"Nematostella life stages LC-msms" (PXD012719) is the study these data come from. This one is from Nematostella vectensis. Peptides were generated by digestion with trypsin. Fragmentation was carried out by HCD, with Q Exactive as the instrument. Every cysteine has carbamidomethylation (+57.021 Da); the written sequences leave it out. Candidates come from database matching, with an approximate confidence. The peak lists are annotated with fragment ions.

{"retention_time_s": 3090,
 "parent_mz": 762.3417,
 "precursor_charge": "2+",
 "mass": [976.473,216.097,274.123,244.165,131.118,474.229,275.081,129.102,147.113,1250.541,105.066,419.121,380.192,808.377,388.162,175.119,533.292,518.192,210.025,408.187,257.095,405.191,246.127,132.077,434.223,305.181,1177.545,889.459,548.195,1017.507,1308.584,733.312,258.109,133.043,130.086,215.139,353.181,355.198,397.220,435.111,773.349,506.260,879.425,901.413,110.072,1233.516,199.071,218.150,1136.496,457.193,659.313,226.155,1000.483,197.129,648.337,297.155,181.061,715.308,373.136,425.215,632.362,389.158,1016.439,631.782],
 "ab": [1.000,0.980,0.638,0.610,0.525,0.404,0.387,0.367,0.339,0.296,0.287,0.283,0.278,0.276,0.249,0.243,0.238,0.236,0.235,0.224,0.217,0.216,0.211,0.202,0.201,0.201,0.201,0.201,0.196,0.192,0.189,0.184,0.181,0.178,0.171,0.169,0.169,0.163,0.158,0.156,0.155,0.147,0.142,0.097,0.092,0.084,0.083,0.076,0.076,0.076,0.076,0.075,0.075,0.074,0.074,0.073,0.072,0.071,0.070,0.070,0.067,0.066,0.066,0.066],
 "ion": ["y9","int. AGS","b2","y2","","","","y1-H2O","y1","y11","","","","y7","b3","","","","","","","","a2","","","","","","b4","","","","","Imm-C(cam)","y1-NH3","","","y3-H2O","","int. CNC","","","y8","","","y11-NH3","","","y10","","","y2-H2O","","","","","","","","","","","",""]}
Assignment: LCNCPAGSQYEPK
Probability: 0.90
Modifications: only the fixed ones
Elemental formula: C63H98N18O22S2
Calculated mass: 1522.6544 Da
Error: +9.4 ppm
Matched intensity: 45%
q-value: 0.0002
Protein match: Integrin beta (NEMVEDRAFT_v1g80868, A7RGD5)
Protein positions: 475-487
Taxon: Nematostella vectensis
Order not fixed by the main ion series: L1-C2, G7-E11